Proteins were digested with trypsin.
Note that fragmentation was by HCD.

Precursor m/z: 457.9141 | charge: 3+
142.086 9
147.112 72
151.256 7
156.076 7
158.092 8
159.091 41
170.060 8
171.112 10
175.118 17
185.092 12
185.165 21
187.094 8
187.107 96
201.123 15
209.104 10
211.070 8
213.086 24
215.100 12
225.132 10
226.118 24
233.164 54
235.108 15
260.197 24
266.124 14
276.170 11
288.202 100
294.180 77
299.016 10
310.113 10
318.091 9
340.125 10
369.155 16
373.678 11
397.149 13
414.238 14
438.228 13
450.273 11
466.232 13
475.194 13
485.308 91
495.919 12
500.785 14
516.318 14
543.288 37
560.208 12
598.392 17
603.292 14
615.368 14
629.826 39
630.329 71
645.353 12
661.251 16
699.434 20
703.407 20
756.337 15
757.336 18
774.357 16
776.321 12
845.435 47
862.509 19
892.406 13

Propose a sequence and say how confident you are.
LGSDHYTLPQLK
Match confidence: very high, 99%

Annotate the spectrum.
485.308  y4
147.112  y1
629.826  y11^2
260.197  y2
699.434  y6
862.509  y7
598.392  y5
774.357  b7
756.337  b7-H2O
397.149  int. GSDH
171.112  b2
340.125  int. SDH